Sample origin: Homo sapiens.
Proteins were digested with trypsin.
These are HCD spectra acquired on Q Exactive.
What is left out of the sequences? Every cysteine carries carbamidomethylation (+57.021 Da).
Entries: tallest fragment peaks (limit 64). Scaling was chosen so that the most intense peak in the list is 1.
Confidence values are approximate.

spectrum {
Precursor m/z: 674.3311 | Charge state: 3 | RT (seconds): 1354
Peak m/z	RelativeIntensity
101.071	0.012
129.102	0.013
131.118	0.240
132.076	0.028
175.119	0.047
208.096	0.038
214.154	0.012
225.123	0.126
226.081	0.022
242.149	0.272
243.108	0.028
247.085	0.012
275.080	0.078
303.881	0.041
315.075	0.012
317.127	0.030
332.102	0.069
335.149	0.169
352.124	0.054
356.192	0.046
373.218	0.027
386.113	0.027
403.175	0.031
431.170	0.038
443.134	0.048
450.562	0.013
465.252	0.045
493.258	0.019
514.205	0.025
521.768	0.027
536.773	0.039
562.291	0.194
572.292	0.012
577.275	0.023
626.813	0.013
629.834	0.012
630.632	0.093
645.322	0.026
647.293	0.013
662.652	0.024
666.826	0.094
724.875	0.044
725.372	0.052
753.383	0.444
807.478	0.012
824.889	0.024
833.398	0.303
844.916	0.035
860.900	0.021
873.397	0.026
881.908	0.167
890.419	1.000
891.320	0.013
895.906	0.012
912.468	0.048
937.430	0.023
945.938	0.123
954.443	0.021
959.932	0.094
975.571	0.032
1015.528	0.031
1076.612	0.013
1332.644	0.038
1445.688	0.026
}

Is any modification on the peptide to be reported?
The answer is no.

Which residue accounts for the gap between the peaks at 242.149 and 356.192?
The gap comes to 114.043. The residue that fits is asparagine (N), residue mass 114.043.

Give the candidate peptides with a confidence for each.
LQNCGVPEGHPVRLECR (firm, 99%)

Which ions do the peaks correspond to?
175.119 y1, 335.149 y2, 577.275 y4, 465.252 y7++, 562.291 y9++, 626.813 y10++, 724.875 y12++, 753.383 y13++, 833.398 y14++, 890.419 y15++, 954.443 y16++, 242.149 b2, 356.192 b3, 912.468 y7-NH3, 1332.644 y11-NH3, 666.826 y11-NH3++, 824.889 y14-NH3++, 881.908 y15-NH3++, 945.938 y16-NH3++, 225.123 b2-NH3, 214.154 a2, 243.108 QN internal, 247.085 NC-CO internal, 275.080 NC internal, 317.127 CGV internal, 332.102 NCG internal, 431.170 NCGV internal, 101.071 imm Q, 725.372 y12++ isotope

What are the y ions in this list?
y1, y2, y4, y7, y9, y10, y12, y13, y14, y15 and y16.

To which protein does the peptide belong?
Myopalladin (MYPN, Q86TC9), residues 1178 to 1194.

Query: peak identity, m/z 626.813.
mz=626.813; ion=y10++; description=the last 10 residues (EGHPVRLECR), charge 2+